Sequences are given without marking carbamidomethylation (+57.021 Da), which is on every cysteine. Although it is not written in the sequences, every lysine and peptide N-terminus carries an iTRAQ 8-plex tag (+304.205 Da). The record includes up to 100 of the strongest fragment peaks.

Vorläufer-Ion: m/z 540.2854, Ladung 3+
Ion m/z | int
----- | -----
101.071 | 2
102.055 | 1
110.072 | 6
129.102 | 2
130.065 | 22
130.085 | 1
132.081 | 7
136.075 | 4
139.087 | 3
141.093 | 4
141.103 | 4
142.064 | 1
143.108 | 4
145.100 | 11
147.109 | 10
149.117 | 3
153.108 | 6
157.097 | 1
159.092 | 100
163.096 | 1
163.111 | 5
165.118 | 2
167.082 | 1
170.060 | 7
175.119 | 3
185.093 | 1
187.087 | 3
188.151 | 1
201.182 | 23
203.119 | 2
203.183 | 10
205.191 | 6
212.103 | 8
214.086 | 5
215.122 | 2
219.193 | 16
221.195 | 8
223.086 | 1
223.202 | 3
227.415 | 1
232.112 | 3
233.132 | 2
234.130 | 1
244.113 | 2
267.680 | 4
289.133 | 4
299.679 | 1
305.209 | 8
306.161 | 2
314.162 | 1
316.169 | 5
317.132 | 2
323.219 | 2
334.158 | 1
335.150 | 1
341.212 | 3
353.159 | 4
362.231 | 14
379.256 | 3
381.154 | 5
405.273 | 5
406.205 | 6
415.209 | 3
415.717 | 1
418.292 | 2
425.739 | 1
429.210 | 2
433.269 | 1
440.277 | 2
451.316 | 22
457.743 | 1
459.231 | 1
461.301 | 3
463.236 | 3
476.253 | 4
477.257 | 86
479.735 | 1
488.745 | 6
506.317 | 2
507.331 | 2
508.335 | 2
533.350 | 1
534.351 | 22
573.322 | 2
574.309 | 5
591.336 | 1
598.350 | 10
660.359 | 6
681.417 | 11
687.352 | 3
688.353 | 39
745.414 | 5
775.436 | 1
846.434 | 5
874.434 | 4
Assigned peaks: {"Imm-W": 159.09, "b2": 477.26, "b4": 688.35, "y1": 451.32, "y2-CH4SO": 534.35, "b1": 362.23, "y3-CH4SO": 681.42, "y2": 598.35, "int(PN)": 212.10, "cleaved tag": 305.21, "a4": 660.36, "a5": 846.43, "b3": 574.31, "y3": 745.41, "y2-CH4SO 2+": 267.68, "b5": 874.43, "y2 2+": 299.68, "y4-NH3 2+": 457.74}
Rank 1: GDPNWFM(ox)K - 99%
Modifications: oxidation on M7
Calculated monoisotopic mass: 1617.8435 Da
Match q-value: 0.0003
Observed mass: 1617.834 Da
Order not shown by the fragments: none

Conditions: In terms of species, the sample is from Capra hircus. Experimental condition: strain: Anhui white goat; material: ovary; itraq mix: prepubertal and pubertal ovaries. Digestion: trypsin. Acquisition was done on Q Exactive HF.